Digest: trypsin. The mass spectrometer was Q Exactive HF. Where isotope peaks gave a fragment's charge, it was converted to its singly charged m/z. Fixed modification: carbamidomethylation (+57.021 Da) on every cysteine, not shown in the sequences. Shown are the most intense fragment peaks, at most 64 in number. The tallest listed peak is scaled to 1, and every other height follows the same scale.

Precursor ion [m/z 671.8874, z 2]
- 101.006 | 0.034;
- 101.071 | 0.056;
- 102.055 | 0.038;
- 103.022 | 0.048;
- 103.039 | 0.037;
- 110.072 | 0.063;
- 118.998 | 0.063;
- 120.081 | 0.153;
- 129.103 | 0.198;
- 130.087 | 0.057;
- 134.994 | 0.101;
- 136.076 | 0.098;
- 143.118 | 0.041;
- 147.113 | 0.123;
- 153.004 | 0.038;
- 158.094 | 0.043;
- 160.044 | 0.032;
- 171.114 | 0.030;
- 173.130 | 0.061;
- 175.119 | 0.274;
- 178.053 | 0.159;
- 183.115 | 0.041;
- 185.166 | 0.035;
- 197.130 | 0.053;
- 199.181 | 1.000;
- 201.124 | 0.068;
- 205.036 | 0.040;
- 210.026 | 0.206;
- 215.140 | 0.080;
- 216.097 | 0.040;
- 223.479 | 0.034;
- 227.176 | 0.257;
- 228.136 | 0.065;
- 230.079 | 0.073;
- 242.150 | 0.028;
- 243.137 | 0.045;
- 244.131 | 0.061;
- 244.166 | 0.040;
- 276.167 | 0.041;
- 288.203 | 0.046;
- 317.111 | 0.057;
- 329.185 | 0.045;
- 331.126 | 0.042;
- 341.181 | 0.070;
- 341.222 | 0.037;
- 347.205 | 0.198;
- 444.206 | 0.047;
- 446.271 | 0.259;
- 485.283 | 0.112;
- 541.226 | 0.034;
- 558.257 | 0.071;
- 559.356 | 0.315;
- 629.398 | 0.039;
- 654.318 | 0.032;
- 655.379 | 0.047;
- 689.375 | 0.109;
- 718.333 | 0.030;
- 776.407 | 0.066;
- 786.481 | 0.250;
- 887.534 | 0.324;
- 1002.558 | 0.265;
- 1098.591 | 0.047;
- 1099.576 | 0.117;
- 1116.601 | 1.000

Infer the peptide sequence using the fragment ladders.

Taking the precursor at m/z 671.8874 with its charge of 2+, we get a neutral mass of 1341.760 Da.

y ions: C-terminus first, starting mass water plus a proton (19.018):
y1 175.119: +156.101 = R
y2 276.167: +101.048 = T
y3 347.205: +71.038 = A
y4 446.271: +99.066 = V
y5 559.356: +113.085 = L/I
y7 786.481: +227.125 = possibly A + R, or L/I + N, or Q + V (order not shown)
y8 887.534: +101.053 = T
y9 1002.558: +115.024 = D
y10 1116.601: +114.043 = N
MH+ exceeds the last y ion by 226.17, corresponding to tentatively L/I + L/I

Here is the b series, read from the N-terminus and starting from a proton (1.007):
b2 227.176: +226.169 = tentatively L/I + L/I
b3 341.222: +114.046 = N

Together the steps give [226.169 Da]NDT[227.125 Da]LVATR, with each open stretch written as its mass. Leu and Ile weigh the same, so both are written L.

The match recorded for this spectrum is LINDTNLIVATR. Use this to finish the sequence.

226.169: LI, 226.168 by calculation
227.125: NL, 227.127 by calculation
The peptide's calculated mass is 1341.762 Da.

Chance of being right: 99%
Peak annotations: 143.12 is int(VA-CO), 158.09 is y1-NH3, 171.11 is int(VA), 175.12 is y1, 199.18 is a2, 216.10 is int(TN), 227.18 is b2, 228.14 is int(IN), 230.08 is int(ND), 276.17 is y2, 331.13 is int(NDT), 341.22 is b3, 347.21 is y3, 444.21 is int(INDT), 446.27 is y4, 559.36 is y5, 786.48 is y7, 887.53 is y8, 1002.56 is y9, 1098.59 is y10-H2O, 1099.58 is y10-NH3, 1116.60 is y10